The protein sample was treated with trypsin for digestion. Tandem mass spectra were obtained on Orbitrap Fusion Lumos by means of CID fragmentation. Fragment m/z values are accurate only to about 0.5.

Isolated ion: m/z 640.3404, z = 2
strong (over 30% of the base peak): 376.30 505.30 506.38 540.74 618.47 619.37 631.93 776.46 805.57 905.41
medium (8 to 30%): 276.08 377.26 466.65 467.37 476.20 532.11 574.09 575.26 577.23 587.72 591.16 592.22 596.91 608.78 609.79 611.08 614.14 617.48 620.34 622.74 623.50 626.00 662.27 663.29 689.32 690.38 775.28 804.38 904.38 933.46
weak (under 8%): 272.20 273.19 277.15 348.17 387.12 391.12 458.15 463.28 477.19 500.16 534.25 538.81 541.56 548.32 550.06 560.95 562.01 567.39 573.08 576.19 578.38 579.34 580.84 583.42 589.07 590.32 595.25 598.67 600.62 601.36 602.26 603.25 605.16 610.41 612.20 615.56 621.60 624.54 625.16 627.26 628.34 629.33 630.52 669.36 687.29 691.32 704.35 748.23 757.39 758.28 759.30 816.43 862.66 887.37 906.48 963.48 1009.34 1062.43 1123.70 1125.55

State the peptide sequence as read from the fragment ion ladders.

With a charge of 2+, the precursor at m/z 640.3404 amounts to 1278.666 Da as a neutral molecule.

The y series goes from the C-terminus, and its starting value is water plus a proton (19.018):
y1 376.30: +357.28 = K(+229.16)
y2 505.30: +129.00 = E
y3 618.47: +113.17 = L/I
y4 689.32: +70.85 = A
y5 804.38: +115.06 = D
Last y ion to MH+: 475.29 = an unassigned stretch

From the N-terminus, the b series, with one proton (1.007) as its origin:
b? 348.17: +347.16 = an unassigned stretch
b? 476.20: +128.03 = Q
b? 591.16: +114.96 = D
b? 662.27: +71.11 = A
b? 775.28: +113.01 = L/I
b? 904.38: +129.10 = E
MH+ less water exceeds the last b ion by 357.28, corresponding to K(+229.16)

The steps fix [gap 347.16]QDALEK[TMT6plex], where a mass stands for residues that they leave open. I and L are not distinguished.

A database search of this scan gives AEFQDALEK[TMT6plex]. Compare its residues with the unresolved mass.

347.16 = AEF (calculated 347.148)
The peptide's calculated mass is 1278.666 Da.

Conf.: 0.99
Ions assigned: b3+ (348.17); y1+ (376.30); b4-H2O+ (458.15); y6++ (466.65); b4+ (476.20); y2+ (505.30); y7++ (540.74); b5-NH3+ (574.09); b5+ (591.16); y3-NH3+ (601.36); y3+ (618.47); b6+ (662.27); y4+ (689.32); b7-H2O+ (757.39); b7-NH3+ (758.28); b7+ (775.28); y5+ (804.38); b8-NH3+ (887.37); b8+ (904.38)